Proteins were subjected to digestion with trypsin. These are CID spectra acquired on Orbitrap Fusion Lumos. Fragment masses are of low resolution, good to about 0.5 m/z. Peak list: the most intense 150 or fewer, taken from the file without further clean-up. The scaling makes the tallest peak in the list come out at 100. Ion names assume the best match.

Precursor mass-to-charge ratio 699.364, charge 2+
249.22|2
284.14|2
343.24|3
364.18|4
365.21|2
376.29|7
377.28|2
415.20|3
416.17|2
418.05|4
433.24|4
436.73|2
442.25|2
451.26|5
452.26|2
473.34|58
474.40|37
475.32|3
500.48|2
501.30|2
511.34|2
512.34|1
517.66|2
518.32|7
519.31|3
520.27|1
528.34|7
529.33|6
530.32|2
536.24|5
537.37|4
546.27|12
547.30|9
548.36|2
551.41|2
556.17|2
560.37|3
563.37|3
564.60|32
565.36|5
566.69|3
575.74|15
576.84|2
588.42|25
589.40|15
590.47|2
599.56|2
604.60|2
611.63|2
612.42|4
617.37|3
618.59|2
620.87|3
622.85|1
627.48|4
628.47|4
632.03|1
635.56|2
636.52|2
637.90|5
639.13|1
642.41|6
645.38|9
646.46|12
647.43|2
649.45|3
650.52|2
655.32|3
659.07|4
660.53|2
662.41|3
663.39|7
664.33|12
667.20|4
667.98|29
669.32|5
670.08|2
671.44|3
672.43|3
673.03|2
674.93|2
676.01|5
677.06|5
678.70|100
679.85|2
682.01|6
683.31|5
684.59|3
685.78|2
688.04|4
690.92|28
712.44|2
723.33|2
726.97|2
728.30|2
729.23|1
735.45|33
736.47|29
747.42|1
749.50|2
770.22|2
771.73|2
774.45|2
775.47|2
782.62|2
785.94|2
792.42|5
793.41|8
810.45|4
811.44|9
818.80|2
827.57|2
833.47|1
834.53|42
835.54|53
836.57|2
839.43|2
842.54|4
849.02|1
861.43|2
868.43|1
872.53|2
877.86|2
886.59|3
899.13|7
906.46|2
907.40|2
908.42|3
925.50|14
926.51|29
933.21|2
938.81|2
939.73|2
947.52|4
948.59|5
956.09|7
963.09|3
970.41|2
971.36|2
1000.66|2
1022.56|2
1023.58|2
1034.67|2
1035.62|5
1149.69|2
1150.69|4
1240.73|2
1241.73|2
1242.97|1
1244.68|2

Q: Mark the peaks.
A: 376.29 y1 +K(tmt), 473.34 y2 +P, 588.42 y3 +D, 735.45 y4 +M(ox), 834.53 y5 +V, 947.52 y6 +I, 575.74 y8++ +DS, 364.18 b3 +TFD, 451.26 b4 +S, 663.39 b6 +IV, 810.45 b7 +M(ox), 925.50 b8 +D, 433.24 b4-H2O, 546.27 b5-H2O, 645.38 b6-H2O, 792.42 b7-H2O, 907.40 b8-H2O, 377.28 y1 isotope, 452.26 b4 isotope

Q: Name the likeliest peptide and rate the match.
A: TFDSIVM(ox)DPK(tmt)
Estimated confidence: near certain, 99%

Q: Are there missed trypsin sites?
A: No, none.

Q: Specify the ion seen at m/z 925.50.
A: m/z 925.50 represents b8, namely the first 8 residues (TFDSIVMD), charge 1+.

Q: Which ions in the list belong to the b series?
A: b3, b4, b6, b7 and b8.

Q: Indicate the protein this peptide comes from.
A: Protein disulfide-isomerase A4 (PDIA4, P13667), residues 534 to 543.